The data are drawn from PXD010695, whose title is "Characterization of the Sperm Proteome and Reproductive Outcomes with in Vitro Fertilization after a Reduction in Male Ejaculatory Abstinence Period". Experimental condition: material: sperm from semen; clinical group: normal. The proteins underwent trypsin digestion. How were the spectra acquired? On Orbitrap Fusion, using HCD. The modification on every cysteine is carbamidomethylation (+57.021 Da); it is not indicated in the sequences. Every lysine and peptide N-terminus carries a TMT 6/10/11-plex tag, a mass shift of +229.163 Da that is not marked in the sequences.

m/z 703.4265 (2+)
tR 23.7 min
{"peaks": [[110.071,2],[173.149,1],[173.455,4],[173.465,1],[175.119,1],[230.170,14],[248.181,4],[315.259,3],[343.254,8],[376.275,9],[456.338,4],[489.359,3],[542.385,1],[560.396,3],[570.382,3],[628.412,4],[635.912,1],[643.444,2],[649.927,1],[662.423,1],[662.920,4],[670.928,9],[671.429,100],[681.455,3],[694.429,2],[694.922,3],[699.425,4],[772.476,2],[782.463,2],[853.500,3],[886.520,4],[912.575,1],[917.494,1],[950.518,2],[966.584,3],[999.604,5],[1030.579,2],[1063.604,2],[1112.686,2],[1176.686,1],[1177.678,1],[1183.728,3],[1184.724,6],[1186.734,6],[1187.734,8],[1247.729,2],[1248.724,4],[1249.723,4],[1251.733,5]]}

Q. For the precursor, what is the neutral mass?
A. Neutral mass: 1404.838 Da; formula: (m/z − 1.00728) × 2.

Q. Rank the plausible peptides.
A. {"LLNEM(ox)AIK": "confident"}

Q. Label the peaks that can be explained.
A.
a4 671.429
intact tag 230.170
y1 376.275
b1 343.254
y7-CH4SO 999.604
y6-CH4SO 886.520
b2 456.338
b4 699.425
a1 315.259
y3 560.396
b7-CH4SO 966.584
b6-CH4SO 853.500
b3 570.382
y2 489.359
b7 1030.579
y7 1063.604
y6 950.518
y5-CH4SO 772.476
b5-CH4SO 782.463
precursor-H2O²⁺ 694.429
b6 917.494
a3 542.385

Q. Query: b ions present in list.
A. b1, b2, b3, b4, b6 and b7.

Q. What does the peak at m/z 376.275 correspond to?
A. The signal at m/z 376.275 corresponds to y1, namely the last residue (K), charge 1+.

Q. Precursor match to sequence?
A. Referenced to the computed m/z of 703.4281, the error is -2.3 ppm.